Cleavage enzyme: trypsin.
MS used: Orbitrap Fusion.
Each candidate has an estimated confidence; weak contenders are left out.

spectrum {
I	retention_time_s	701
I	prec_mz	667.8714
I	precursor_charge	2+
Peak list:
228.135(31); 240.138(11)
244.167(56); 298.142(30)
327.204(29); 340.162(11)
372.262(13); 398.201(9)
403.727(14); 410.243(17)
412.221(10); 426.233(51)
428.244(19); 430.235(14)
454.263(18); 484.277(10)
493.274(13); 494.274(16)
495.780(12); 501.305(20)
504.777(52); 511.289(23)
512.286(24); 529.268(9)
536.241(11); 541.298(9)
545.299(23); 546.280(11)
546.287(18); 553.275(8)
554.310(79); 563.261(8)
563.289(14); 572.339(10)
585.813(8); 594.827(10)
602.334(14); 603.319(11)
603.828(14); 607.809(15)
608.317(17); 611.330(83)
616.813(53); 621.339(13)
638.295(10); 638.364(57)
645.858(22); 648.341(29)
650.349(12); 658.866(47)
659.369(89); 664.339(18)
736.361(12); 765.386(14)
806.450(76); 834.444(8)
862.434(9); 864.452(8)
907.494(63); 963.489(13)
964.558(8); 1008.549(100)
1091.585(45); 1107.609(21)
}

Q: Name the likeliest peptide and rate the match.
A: LNVTTHPAEKPK
Certainty: almost certain

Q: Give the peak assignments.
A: 228.135 = b2+; 244.167 = y2+; 298.142 = int. PAE; 327.204 = b3+; 340.162 = int. TTH; 372.262 = y3+; 403.727 = y7++; 410.243 = b4-H2O+; 426.233 = int. PAEK; 428.244 = b4+; 484.277 = y4-NH3+; 495.780 = y9-H2O++; 501.305 = y4+; 504.777 = y9++; 511.289 = b5-H2O+; 545.299 = y10-H2O++; 546.287 = b10++; 554.310 = y10++; 572.339 = y5+; 585.813 = b11-H2O++; 594.827 = b11++; 602.334 = y11-H2O++; 611.330 = y11++; 648.341 = b6-H2O+; 658.866 = parent-H2O++; 659.369 = parent-NH3++; 806.450 = y7+; 834.444 = b8+; 907.494 = y8+; 963.489 = b9+; 1008.549 = y9+; 1091.585 = b10+; 1107.609 = y10+

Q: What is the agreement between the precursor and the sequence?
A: The deviation from the calculated m/z of 667.8750 is -5.4 ppm.